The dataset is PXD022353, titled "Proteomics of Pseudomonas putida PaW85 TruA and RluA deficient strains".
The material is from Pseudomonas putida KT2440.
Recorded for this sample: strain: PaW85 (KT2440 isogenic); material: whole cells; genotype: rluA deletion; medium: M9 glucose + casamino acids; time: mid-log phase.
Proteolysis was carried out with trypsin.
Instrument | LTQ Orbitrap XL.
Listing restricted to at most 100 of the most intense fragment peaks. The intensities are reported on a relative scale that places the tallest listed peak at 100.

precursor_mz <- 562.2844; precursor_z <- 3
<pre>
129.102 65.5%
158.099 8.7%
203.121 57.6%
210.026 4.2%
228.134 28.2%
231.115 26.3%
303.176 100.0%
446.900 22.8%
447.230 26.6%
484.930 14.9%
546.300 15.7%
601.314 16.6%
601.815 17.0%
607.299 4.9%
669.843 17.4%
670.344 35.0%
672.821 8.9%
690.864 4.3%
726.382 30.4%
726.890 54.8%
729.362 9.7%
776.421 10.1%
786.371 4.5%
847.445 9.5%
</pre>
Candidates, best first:
- LNLMTHESNVAGRDK	90%
Error: -2.9 ppm
Matched intensity: 22%
Residues whose order the peaks leave open: L1-N2, T5-V10, A11-K15
Explained peaks: 129.102 -> y1-18, 228.134 -> b2, 546.300 -> y5, 607.299 -> y11^2, 672.821 -> y12^2, 729.362 -> y13^2